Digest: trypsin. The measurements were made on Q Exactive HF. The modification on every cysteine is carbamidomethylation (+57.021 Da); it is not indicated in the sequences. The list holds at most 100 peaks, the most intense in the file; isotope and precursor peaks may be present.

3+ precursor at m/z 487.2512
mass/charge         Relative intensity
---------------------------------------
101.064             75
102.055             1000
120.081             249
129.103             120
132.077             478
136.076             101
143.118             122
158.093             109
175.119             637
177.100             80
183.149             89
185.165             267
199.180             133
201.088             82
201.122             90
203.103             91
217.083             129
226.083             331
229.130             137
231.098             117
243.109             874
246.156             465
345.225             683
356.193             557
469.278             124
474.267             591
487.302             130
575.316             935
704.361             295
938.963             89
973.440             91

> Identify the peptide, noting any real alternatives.
NQLISEAETEVAR (prob. 0.99)

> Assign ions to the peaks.
- y1, 175.119
- y2, 246.156
- y3, 345.225
- y4, 474.267
- y5, 575.316
- y6, 704.361
- b2, 243.109
- b3, 356.193
- b4, 469.278
- y1-NH3, 158.093
- y2-NH3, 229.130
- b2-NH3, 226.083
- EA internal, 201.088
- IS internal, 201.122
- ET-CO internal, 203.103
- SE internal, 217.083
- ET internal, 231.098
- imm(E), 102.055

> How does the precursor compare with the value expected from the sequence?
Since the calculated m/z is 487.2511, the error works out to +0.2 ppm.

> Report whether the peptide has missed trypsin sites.
Missed cleavages: none.

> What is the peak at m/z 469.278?
The signal at m/z 469.278 corresponds to b4, namely the first 4 residues (NQLI), charge 1+.